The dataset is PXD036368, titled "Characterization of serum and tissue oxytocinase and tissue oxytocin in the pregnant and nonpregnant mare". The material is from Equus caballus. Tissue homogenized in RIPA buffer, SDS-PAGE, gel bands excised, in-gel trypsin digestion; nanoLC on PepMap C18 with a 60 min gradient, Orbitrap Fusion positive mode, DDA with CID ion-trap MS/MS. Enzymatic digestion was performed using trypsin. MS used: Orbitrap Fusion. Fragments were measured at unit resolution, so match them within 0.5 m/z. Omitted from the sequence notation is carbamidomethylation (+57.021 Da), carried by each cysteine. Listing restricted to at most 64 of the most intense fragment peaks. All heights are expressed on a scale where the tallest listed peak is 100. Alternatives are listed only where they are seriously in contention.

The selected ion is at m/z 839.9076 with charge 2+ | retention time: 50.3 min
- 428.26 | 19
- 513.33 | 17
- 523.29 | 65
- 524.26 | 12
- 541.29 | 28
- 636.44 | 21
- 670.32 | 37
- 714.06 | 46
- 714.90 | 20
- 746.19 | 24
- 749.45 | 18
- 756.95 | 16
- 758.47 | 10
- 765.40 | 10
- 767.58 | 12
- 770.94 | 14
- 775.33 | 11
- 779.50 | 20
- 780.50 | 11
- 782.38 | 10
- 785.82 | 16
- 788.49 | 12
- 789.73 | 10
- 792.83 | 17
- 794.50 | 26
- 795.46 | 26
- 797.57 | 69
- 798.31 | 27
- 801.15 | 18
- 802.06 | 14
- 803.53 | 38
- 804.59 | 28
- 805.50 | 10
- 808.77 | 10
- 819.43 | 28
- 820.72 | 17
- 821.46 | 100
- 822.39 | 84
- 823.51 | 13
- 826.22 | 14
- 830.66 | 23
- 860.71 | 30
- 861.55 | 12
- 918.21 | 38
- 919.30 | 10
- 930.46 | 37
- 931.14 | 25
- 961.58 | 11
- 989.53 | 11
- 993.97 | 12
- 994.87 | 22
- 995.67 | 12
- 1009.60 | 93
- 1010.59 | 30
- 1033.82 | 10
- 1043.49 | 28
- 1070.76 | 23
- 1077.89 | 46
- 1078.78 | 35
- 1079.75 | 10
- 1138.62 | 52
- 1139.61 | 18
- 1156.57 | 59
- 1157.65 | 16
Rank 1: (pyro)-QNSDIEPYLIFSNR [99%]
Mods: cyclisation to pyroglutamate on the N-terminus
Chemical formula: C75H111N19O25
Monoisotopic mass: 1677.7999 Da
Explained intensity: 31%
Bonds covered: 6 of 13
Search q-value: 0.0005
Neutral mass: 1677.801 Da
Residues the ladder does not order: Q1-D4, P7-Y8, F11-R14
Fragment annotation: 523.29 is y4, 636.44 is y5, 749.45 is y6, 1009.60 is y8, 1138.62 is y9, 428.26 is b4, 541.29 is b5, 670.32 is b6, 930.46 is b8, 1043.49 is b9, 1156.57 is b10, 513.33 is a5, 1010.59 is y8 iso1, 1157.65 is b10 iso1